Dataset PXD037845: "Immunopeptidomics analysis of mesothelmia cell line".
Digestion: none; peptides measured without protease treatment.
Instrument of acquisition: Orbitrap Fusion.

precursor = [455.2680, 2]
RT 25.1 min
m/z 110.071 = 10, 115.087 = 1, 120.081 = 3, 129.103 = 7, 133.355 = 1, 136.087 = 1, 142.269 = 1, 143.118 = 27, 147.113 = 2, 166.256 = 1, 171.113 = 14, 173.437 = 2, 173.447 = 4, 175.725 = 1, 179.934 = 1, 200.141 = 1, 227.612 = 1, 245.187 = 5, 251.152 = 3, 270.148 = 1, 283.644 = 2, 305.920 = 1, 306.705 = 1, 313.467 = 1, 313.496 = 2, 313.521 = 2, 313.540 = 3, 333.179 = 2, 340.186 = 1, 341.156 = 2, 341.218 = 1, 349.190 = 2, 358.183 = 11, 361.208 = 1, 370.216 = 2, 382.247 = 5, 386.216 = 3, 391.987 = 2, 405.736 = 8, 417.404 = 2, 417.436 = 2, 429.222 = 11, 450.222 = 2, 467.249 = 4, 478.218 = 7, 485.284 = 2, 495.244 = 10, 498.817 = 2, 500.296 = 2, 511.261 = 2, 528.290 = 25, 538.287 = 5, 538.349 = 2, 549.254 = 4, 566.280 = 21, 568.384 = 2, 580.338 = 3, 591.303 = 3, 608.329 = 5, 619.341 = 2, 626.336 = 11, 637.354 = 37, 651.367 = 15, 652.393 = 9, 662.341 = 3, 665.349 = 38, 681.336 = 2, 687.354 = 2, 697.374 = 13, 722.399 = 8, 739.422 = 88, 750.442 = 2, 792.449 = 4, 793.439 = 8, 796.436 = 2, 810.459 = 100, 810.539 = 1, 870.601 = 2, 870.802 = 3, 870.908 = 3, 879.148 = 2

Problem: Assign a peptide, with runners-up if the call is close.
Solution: VASNRHLL
ID confidence: secure, 99%
Competing matches: none close

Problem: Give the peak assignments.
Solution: 110.071 is H immonium, 143.118 is a2, 171.113 is b2, 245.187 is y2, 251.152 is int HL, 333.179 is b6²⁺, 358.183 is int SNR, 361.208 is y6-H2O²⁺, 370.216 is y6²⁺, 382.247 is y3, 405.736 is y7²⁺, 429.222 is int ASNR, 495.244 is int SNRH, 500.296 is a5, 511.261 is b5-NH3, 528.290 is b5, 538.349 is y4, 637.354 is a6, 652.393 is y5, 665.349 is b6, 722.399 is y6-NH3, 739.422 is y6, 792.449 is y7-H2O, 793.439 is y7-NH3, 810.459 is y7